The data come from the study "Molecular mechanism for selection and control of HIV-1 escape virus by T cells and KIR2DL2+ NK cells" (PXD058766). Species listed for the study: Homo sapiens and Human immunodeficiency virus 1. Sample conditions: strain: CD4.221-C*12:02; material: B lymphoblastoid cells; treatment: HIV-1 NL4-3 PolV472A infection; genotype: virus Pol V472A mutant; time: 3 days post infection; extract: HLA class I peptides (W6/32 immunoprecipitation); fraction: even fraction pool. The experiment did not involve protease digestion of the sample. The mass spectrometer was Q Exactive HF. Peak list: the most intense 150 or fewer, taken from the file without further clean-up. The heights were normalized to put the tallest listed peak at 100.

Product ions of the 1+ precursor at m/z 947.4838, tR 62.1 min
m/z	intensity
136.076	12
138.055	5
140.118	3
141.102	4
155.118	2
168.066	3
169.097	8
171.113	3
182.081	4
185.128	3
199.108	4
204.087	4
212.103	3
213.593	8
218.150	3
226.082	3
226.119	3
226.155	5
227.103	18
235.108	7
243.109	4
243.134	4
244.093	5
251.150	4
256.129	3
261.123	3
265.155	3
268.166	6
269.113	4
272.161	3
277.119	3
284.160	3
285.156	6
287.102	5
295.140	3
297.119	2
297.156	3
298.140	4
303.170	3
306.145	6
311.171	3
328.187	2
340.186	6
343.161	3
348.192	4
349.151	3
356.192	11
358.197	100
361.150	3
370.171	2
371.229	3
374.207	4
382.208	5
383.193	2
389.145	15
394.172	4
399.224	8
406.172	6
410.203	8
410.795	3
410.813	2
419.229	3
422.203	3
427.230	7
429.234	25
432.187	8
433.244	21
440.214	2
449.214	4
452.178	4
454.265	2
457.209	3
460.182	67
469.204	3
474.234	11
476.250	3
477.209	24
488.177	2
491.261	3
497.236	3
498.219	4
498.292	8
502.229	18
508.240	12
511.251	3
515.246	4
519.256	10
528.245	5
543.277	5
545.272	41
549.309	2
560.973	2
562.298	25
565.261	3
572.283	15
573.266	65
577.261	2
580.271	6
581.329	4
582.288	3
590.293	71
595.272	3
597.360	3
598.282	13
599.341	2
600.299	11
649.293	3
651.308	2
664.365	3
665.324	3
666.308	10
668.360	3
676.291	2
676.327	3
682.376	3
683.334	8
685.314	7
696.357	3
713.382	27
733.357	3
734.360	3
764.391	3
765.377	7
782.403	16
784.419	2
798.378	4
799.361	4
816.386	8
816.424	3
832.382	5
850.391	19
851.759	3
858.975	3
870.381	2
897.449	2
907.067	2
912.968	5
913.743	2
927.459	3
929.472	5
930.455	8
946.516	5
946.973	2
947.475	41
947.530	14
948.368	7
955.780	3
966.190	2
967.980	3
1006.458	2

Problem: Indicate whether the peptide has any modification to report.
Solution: None.

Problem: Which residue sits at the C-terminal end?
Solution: That is leucine or isoleucine (L/I).

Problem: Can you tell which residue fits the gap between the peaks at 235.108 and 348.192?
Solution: For a gap of 113.084, the match is leucine or isoleucine (L/I), with residue mass 113.084.

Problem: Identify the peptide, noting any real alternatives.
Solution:
  YAIGNAPEL (confidence 0.99)

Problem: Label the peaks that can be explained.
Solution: 136.076 (Y immonium), 141.102 (internal AP-CO), 169.097 (internal AP), 171.113 (internal IG), 185.128 (internal AI), 199.108 (internal PE-CO), 227.103 (internal PE), 235.108 (b2), 243.109 (internal GNA), 243.134 (y2-H2O), 285.156 (internal IGN), 298.140 (internal APE), 340.186 (y3-H2O), 348.192 (b3), 356.192 (internal AIGN), 358.197 (y3), 429.234 (y4), 491.261 (a5), 502.229 (b5-NH3), 519.256 (b5), 543.277 (y5), 562.298 (a6), 572.283 (b6-H2O), 573.266 (b6-NH3), 582.288 (y6-H2O), 590.293 (b6), 600.299 (y6), 696.357 (y7-NH3), 713.382 (y7), 784.419 (y8), 798.378 (b8-H2O), 799.361 (b8-NH3), 816.386 (b8), 929.472 (prec-H2O), 930.455 (prec-NH3)

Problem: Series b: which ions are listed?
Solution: b2, b3, b5, b6 and b8.

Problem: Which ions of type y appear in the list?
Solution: y3, y4, y5, y6, y7 and y8.

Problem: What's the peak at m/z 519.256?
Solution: m/z 519.256 represents b5, namely the first 5 residues (YAIGN), charge 1+.